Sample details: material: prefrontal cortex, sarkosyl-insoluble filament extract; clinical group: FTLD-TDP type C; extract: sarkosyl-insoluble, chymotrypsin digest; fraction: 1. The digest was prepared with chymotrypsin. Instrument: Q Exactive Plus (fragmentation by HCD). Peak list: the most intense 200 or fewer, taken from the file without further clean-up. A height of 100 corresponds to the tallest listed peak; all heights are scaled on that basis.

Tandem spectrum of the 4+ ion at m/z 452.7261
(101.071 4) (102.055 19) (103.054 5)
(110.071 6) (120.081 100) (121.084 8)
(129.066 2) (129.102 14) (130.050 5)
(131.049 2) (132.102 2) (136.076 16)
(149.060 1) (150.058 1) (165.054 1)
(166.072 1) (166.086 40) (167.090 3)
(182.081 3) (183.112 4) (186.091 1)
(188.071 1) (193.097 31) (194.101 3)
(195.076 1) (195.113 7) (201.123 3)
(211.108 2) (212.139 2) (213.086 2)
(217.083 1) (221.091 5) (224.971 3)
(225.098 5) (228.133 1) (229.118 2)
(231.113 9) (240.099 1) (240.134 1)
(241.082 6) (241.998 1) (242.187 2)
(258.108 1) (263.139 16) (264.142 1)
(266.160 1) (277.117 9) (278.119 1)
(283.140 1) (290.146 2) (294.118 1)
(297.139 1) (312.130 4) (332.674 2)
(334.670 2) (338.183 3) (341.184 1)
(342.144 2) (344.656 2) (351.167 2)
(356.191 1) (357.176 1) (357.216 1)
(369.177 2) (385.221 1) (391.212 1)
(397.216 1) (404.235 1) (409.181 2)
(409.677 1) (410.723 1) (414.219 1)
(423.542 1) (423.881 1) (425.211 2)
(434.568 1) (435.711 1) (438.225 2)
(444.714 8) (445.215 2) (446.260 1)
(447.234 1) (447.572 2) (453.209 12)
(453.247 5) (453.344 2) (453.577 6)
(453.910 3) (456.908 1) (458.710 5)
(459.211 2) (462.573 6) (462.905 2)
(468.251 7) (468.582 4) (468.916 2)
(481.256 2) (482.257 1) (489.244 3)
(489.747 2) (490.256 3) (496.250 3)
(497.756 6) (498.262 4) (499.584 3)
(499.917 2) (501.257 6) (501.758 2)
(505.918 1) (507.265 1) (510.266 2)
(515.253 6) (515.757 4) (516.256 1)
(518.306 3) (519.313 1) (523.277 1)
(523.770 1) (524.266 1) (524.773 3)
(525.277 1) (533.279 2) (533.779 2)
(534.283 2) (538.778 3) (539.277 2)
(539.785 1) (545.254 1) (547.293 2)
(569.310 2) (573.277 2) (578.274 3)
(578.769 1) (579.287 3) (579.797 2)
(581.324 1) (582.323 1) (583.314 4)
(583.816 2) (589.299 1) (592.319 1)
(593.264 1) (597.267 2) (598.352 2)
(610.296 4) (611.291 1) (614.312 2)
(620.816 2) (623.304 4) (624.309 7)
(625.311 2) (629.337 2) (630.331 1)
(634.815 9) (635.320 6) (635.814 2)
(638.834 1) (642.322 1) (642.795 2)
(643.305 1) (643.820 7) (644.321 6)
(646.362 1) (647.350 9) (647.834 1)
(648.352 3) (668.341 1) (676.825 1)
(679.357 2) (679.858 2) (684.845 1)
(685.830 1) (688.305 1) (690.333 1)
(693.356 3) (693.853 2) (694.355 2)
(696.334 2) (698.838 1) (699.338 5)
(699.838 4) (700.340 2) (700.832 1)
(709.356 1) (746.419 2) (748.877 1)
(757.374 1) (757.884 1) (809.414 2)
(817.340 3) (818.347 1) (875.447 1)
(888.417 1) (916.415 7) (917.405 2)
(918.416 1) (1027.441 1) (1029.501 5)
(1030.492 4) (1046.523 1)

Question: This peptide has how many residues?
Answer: 15 amino acid residues.

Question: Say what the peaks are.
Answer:
Imm-Q 101.071
Imm-E 102.055
Imm-H 110.071
Imm-F 120.081
Imm-F isotope 121.084
Imm-Y 136.076
y1 166.086
y1 isotope 167.090
a2 193.097
a2 isotope 194.101
int(EV-CO) 201.123
int(EV-H2O) 211.108
b2 221.091
int(SH) 225.098
int(VQ) 228.133
int(EV) 229.118
int(QE-H2O) 240.099
int(IK) 242.187
int(QE) 258.108
int(HK) 266.160
y2-H2O 277.117
y2-H2O isotope 278.119
b6 2+ 344.656
int(EVQ) 357.176
b7 2+ 409.181
y7-NH3 2+ 438.225
b8 2+ 458.710
b8 2+ isotope 459.211
b12 3+ 462.573
b12 3+ isotope 462.905
b9 2+ 515.253
b9 2+ isotope 515.757
int(YSHK) 516.256
b5 573.277
b11-H2O 2+ 634.815
b11-H2O 2+ isotope 635.320
b11 2+ 643.820
b11 2+ isotope 644.321
b12-NH3 2+ 684.845
b6 688.305
b12 2+ 693.356
b12 2+ isotope 693.853
b12 2+ 2nd isotope 694.355
b13-NH3 2+ 748.877
b7 817.340
b7 isotope 818.347
y7-NH3 875.447
a8 888.417
b8 916.415
b9 1029.501

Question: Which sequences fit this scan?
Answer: GYSHKDEVIKEVQEF
Confidence: 99%